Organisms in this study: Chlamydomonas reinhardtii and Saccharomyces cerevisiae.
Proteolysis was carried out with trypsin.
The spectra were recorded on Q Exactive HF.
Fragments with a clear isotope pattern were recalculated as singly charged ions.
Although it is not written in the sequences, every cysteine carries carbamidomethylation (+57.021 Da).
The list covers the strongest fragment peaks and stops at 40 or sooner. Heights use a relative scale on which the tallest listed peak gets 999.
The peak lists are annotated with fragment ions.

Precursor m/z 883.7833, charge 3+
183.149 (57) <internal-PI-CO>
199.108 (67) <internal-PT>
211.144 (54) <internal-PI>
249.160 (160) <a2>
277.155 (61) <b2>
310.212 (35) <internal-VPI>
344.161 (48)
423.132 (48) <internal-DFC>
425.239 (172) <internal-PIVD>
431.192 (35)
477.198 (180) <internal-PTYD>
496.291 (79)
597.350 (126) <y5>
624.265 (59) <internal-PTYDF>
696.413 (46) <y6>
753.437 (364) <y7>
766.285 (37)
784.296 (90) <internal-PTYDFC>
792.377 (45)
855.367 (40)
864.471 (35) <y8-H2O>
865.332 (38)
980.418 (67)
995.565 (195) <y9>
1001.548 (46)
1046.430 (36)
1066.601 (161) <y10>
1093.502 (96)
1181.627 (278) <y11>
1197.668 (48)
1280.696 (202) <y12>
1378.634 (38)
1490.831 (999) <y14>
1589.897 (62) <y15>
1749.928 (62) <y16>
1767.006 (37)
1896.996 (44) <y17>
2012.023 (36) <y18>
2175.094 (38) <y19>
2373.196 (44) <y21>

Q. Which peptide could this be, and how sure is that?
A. IYPTYDFCVPIVDAIEGVTHALR, 0.99

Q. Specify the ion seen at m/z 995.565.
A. m/z 995.565 is due to y9, that is, the last 9 residues (IEGVTHALR), charge 1+.